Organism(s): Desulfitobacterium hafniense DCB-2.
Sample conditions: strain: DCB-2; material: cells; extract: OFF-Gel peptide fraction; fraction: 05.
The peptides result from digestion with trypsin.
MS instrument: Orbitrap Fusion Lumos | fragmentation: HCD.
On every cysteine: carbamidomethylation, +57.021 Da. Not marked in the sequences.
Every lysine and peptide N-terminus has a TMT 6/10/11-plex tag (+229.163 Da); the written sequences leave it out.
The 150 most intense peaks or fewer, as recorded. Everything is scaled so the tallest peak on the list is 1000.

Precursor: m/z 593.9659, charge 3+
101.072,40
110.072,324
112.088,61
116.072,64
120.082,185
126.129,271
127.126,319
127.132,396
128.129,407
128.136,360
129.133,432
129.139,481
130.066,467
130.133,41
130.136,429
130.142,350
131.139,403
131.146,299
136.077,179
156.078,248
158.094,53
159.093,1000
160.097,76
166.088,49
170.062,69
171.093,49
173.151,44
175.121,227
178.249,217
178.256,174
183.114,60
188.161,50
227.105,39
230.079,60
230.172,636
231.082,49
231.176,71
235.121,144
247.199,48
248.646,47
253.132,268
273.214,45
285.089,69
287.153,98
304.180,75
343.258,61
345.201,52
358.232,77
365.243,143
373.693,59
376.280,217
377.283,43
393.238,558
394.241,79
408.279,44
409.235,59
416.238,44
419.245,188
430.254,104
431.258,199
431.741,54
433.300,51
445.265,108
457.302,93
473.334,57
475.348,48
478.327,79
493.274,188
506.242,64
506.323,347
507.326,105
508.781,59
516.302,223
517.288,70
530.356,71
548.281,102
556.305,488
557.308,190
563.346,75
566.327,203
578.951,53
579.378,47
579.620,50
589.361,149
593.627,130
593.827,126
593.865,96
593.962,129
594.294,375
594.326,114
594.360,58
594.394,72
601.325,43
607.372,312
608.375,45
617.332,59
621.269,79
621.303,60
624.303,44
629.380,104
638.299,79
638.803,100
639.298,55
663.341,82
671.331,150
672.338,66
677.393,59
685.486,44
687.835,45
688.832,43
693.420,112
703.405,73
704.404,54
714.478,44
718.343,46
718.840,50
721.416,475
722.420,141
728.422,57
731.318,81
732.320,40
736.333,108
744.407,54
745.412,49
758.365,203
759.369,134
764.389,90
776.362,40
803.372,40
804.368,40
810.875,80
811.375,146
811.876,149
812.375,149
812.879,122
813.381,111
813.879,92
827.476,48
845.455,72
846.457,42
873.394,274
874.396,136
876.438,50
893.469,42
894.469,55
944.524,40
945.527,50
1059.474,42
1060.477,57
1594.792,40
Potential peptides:
#1 YITNWDSDFRPH 99%
Calculated monoisotopic mass: 1778.8579 Da; Matched intensity: 59%; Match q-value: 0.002; Source protein: Peptidoglycan glycosyltransferase (Dhaf_2771, B8FX76); Location: 325-336; Taxon: Desulfitobacterium hafniense; Observed mass: 1778.876 Da
Peak labels: 159.093: Imm-W; 230.172: tag ion; 393.238: b1; 556.305: y4; 129.139: reporter; 721.416: b4; 129.133: reporter; 130.136: reporter; 128.129: reporter; 131.139: reporter; 127.132: reporter; 128.136: reporter; 130.142: reporter; 506.323: b2; 110.072: Imm-H; 127.126: reporter; 607.372: b3; 131.146: reporter; 873.394: y7; 126.129: reporter; 253.132: y2; 156.078: y1; 758.365: y6; 557.308: y4 isotope; 120.082: Imm-F; 136.077: Imm-Y; 671.331: y5; 589.361: b3-H2O; 235.121: y2-H2O; 365.243: a1; 722.420: b4 isotope; 874.396: y7 isotope; 759.369: y6 isotope; 593.962: precursor+++; 693.420: a4; 507.326: b2 isotope; 764.389: b10++; 394.241: b1 isotope; 478.327: a2; 160.097: Imm-W isotope; 304.180: internal-FR; 703.405: b4-H2O; 231.176: tag ion isotope; 672.338: y5 isotope; 506.242: internal-SDFR; 112.088: Imm-R-NH3; 409.235: y3; 704.404: b4-H2O isotope; 579.378: a3; 608.375: b3 isotope; 1059.474: y8; 130.133: reporter